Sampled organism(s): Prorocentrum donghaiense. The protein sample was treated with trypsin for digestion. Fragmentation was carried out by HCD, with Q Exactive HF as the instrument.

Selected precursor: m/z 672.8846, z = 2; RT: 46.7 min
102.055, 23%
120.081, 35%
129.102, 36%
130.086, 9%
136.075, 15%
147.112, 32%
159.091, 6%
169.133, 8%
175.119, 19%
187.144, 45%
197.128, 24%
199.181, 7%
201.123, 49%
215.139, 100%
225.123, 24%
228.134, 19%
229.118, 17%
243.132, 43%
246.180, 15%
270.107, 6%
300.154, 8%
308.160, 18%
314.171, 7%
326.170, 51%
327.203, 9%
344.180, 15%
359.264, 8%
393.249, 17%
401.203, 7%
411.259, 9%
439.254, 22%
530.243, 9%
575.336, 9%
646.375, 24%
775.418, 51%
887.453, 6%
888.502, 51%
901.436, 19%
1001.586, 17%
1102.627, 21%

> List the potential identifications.
ELTLLEASELVK
Estimated confidence: 99%

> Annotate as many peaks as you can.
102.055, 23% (a1)
120.081, 35% (unknown)
129.102, 36% (y1-H2O)
130.086, 9% (y1-NH3)
136.075, 15% (unknown)
147.112, 32% (y1)
159.091, 6% (unknown)
169.133, 8% (unknown)
175.119, 19% (unknown)
187.144, 45% (unknown)
197.128, 24% (unknown)
199.181, 7% (unknown)
201.123, 49% (unknown)
215.139, 100% (a2)
225.123, 24% (b2-H2O)
228.134, 19% (unknown)
229.118, 17% (unknown)
243.132, 43% (b2)
246.180, 15% (y2)
270.107, 6% (unknown)
300.154, 8% (unknown)
308.160, 18% (unknown)
314.171, 7% (int. LEA)
326.170, 51% (b3-H2O)
327.203, 9% (unknown)
344.180, 15% (b3)
359.264, 8% (y3)
393.249, 17% (unknown)
401.203, 7% (int. LEAS)
411.259, 9% (unknown)
439.254, 22% (b4-H2O)
530.243, 9% (unknown)
575.336, 9% (y5)
646.375, 24% (y6)
775.418, 51% (y7)
887.453, 6% (unknown)
888.502, 51% (y8)
901.436, 19% (unknown)
1001.586, 17% (y9)
1102.627, 21% (y10)

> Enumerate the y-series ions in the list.
y1, y2, y3, y5, y6, y7, y8, y9 and y10.

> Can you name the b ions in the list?
b2 and b3.